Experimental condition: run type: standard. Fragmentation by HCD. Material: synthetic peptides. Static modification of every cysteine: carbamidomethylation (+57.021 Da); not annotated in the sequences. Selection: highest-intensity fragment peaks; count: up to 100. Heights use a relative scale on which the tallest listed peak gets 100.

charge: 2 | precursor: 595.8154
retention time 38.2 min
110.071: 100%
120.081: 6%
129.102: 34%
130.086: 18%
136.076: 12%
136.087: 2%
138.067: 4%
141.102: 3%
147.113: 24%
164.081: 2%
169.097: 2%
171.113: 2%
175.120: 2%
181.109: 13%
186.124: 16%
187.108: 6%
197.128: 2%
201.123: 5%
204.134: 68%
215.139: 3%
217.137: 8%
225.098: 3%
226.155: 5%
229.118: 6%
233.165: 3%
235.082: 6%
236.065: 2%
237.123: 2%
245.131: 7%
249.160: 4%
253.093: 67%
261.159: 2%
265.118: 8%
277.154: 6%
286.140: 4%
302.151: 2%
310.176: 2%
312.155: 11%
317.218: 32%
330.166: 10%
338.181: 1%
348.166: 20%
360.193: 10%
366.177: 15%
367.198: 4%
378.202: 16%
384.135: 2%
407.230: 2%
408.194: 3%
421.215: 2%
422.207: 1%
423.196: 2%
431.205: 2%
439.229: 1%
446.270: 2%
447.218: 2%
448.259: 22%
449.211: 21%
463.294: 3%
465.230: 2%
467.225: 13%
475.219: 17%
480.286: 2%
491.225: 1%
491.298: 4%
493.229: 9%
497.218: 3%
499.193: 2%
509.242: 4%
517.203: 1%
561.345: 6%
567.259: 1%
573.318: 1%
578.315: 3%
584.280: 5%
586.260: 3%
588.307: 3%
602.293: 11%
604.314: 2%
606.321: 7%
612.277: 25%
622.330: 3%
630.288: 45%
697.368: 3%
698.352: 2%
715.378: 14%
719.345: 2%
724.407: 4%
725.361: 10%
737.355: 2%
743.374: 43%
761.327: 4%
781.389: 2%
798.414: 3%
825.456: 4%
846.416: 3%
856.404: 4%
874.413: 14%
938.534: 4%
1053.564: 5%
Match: HDLTYIMLGK (99%)
PTMs: none; Chemical formula: C54H87N13O15S; Bonds covered: 9 of 9; Measured neutral mass: 1189.616 Da
Annotated peaks:
m/z 147.113: y1
m/z 204.134: y2
m/z 317.218: y3
m/z 448.259: y4
m/z 561.345: y5
m/z 724.407: y6
m/z 825.456: y7
m/z 938.534: y8
m/z 1053.564: y9
m/z 253.093: b2
m/z 366.177: b3
m/z 467.225: b4
m/z 630.288: b5
m/z 743.374: b6
m/z 874.413: b7
m/z 129.102: y1-H2O
m/z 130.086: y1-NH3
m/z 186.124: y2-H2O
m/z 187.108: y2-NH3
m/z 235.082: b2-H2O
m/z 348.166: b3-H2O
m/z 449.211: b4-H2O
m/z 612.277: b5-H2O
m/z 725.361: b6-H2O
m/z 856.404: b7-H2O
m/z 225.098: a2
m/z 338.181: a3
m/z 439.229: a4
m/z 602.293: a5
m/z 715.378: a6
m/z 846.416: a7
m/z 171.113: int(LG)
m/z 197.128: int(LT-H2O)
m/z 201.123: int(DL-CO)
m/z 215.139: int(LT)
m/z 217.137: int(IM-CO)
m/z 229.118: int(DL)
m/z 237.123: int(TY-CO)
m/z 245.131: int(IM)
m/z 249.160: int(YI-CO)
m/z 265.118: int(TY)
m/z 277.154: int(YI)
m/z 302.151: int(MLG)
m/z 312.155: int(DLT-H2O)
m/z 330.166: int(DLT)
m/z 360.193: int(LTY-H2O)
m/z 378.202: int(LTY)
m/z 408.194: int(YIM)
m/z 493.229: int(DLTY)
m/z 509.242: int(TYIM)
m/z 110.071: imm H
m/z 136.076: imm Y